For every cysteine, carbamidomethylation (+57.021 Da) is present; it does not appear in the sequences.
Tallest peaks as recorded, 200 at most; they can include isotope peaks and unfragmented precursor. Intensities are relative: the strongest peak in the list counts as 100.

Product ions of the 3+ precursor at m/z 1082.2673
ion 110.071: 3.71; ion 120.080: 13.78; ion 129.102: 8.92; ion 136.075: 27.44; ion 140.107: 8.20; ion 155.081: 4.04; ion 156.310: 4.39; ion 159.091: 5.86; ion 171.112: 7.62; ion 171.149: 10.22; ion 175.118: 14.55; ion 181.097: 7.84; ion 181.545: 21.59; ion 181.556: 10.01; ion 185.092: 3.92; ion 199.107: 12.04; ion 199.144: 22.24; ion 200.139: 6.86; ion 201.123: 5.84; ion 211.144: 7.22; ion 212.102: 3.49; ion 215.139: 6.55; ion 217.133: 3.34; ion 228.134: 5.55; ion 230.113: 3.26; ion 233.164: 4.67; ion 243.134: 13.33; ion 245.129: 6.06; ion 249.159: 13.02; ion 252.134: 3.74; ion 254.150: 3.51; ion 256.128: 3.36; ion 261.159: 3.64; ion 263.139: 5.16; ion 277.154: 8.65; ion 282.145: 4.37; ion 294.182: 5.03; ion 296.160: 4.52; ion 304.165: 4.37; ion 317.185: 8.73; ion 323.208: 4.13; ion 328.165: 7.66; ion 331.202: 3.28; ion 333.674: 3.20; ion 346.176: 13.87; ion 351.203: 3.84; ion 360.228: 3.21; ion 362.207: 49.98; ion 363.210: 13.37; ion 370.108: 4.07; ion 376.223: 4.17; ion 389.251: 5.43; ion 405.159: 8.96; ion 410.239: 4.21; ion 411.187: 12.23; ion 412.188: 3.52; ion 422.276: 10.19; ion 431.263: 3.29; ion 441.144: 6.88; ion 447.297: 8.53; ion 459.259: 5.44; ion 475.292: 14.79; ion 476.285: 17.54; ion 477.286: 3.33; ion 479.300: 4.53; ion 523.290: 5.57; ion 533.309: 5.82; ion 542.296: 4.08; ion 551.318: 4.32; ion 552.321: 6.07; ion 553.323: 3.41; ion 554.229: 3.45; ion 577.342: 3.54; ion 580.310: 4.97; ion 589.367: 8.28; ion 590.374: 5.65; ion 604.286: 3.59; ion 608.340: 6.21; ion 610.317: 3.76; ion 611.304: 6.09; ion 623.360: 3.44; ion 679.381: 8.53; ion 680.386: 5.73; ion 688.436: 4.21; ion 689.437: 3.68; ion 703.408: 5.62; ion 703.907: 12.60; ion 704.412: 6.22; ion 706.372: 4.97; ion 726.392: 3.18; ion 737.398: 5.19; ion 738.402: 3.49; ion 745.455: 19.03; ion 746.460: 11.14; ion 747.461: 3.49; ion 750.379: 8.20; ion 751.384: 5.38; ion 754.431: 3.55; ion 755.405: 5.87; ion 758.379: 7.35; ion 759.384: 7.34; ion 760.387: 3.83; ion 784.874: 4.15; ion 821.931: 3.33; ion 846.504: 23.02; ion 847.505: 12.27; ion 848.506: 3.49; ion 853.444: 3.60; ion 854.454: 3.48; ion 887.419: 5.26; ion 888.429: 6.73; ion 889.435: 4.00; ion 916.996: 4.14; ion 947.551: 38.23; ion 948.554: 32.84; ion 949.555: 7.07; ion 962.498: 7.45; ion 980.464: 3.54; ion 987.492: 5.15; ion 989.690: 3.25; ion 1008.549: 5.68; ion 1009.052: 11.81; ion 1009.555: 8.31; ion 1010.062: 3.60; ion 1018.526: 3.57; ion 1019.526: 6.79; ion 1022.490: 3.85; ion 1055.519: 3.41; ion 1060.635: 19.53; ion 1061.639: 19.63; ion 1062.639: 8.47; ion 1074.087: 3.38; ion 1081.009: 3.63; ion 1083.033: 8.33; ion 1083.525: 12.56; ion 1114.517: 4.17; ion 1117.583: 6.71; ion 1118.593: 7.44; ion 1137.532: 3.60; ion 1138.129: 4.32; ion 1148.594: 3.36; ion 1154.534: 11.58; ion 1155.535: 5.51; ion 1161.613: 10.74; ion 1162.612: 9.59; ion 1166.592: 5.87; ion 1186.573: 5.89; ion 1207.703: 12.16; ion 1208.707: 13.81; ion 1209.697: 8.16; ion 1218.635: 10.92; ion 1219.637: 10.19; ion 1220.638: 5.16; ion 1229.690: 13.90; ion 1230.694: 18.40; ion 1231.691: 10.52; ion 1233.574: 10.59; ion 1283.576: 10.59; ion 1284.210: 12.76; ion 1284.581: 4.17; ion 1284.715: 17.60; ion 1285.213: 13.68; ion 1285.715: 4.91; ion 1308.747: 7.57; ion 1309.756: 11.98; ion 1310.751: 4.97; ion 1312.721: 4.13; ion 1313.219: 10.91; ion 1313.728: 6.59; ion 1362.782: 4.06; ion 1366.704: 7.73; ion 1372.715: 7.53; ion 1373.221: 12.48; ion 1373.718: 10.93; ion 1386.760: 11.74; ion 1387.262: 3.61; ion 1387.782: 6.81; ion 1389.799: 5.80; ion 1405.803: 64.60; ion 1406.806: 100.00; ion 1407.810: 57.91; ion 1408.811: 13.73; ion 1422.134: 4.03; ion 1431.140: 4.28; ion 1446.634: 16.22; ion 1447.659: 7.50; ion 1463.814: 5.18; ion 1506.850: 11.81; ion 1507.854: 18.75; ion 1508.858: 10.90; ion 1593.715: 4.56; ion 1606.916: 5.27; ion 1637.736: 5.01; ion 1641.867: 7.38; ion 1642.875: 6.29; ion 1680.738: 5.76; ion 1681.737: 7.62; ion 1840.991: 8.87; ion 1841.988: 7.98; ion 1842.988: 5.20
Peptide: VVYIFGPPVKEPPTDVTPTFLTTGVLSTLR (near certain, 99%)
PTMs: none
Molecular formula: C153H242N34O43
Mass error: +0.2 ppm
Explained intensity: 52%
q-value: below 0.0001
Protein: GMP synthase [glutamine-hydrolyzing] (GMPS, P49915)
Organism: Homo sapiens
Observed mass: 3243.780 Da
Order taken from the database: F5-G6, P7-E11, P12-V16, T28-L29
Assigned peaks:
120.080,immonium F
136.075,immonium Y
171.149,a2
175.118,y1
199.144,b2
252.134,GPP internal
294.182,PPV internal
296.160,PPT internal
328.165,PTF-H2O internal
346.176,PTF internal
351.203,GPPV internal
362.207,b3
363.210,b3 isotope
376.223,VYI internal
389.251,y3
411.187,PPTD internal
412.188,PPTD internal isotope
422.276,PPVK internal
447.297,a4
459.259,y4-NH3
475.292,b4
476.285,y4
477.286,y4 isotope
523.290,VYIF internal
551.318,PPVKE internal
589.367,y5
590.374,y5 isotope
611.304,PPTDVT internal
679.381,b6
680.386,b6 isotope
688.436,y6
689.437,y6 isotope
703.408,y13 2+
745.455,y7
746.460,y7 isotope
747.461,y7 2nd isotope
846.504,y8
847.505,y8 isotope
848.506,y8 2nd isotope
947.551,y9
948.554,y9 isotope
949.555,y9 2nd isotope
1008.549,y19 2+
1009.052,y19 2+ isotope
1009.555,y19 2+ 2nd isotope
1010.062,y19 2+ 3rd isotope
1060.635,y10
1061.639,y10 isotope
1062.639,y10 2nd isotope
1207.703,y11
1208.707,y11 isotope
1229.690,b11
1230.694,b11 isotope
1231.691,b11 2nd isotope
1308.747,y12
1309.756,y12 isotope
1310.751,y12 2nd isotope
1387.782,y13-H2O
1405.803,y13
1406.806,y13 isotope
1407.810,y13 2nd isotope
1408.811,y13 3rd isotope
1506.850,y14
1507.854,y14 isotope
1508.858,y14 2nd isotope

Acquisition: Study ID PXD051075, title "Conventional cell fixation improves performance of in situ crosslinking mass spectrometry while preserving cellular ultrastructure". Species in the dataset: Escherichia coli and Homo sapiens. Conditions of this sample: strain: A549; material: cells; treatment: no fixation; dose: 1 mM labeling reagent; time: 30 min labeling; medium: Ham's F-12K with 10% FBS. Digestion was done with trypsin. Tandem mass spectra were obtained on Orbitrap Eclipse by means of HCD fragmentation.